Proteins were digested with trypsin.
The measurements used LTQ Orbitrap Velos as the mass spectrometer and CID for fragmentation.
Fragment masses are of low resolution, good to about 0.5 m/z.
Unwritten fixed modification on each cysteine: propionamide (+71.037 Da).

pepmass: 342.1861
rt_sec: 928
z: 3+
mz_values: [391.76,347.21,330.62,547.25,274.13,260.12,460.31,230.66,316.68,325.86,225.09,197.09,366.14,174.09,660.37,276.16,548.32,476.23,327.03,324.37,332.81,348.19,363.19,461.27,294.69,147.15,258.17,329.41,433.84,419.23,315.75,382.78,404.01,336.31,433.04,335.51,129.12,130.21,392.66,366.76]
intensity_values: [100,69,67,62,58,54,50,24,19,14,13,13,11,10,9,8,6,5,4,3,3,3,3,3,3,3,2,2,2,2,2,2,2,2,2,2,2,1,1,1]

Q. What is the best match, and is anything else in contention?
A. EIGHGALAEK
Chance of being right: 0.99

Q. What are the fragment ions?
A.
y1	147.15
y3(2+)	174.09
b2-H2O	225.09
y4(2+)	230.66
y2-H2O	258.17
b6-H2O(2+)	274.13
y2	276.16
y6(2+)	294.69
b7-H2O(2+)	330.62
y3	347.21
y7(2+)	363.19
b8-H2O(2+)	366.14
y8(2+)	391.76
b4-H2O	419.23
y4	460.31
y4+i	461.27
b5-H2O	476.23
b7-H2O	660.37